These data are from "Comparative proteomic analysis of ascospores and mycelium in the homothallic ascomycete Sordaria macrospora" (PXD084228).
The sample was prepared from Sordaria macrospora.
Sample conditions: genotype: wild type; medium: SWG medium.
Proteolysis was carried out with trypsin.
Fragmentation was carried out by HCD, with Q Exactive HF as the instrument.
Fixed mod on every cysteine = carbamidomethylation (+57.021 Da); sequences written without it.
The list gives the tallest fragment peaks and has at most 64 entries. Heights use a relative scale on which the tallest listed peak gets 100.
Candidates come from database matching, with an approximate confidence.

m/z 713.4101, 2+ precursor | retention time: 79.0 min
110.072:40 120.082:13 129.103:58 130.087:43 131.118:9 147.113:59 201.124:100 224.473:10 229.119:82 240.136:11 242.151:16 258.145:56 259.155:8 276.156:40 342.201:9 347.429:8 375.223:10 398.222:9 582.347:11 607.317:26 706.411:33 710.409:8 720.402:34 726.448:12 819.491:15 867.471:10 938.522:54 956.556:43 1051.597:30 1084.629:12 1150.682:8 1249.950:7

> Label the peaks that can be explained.
y1+ at 147.11, y2+ at 276.16, y3+ at 375.22, y6+ at 706.41, y7+ at 819.49, y8+ at 956.56, y9+ at 1084.63, b2+ at 229.12, b3+ at 342.20, b5+ at 607.32, b6+ at 720.40, b7+ at 867.47, b8+ at 938.52, b9+ at 1051.60, b10+ at 1150.68, y1-H2O+ at 129.10, y1-NH3+ at 130.09, y2-H2O+ at 258.15, a2+ at 201.12, int(LQ) at 242.15, imm H at 110.07, imm F at 120.08

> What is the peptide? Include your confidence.
DLLQHLFALVEK
Reliability: secure, 99%

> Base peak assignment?
m/z 201.124 is a2+: the first 2 residues (DL), charge 1+, minus CO.

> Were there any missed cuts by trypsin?
No missed cleavages.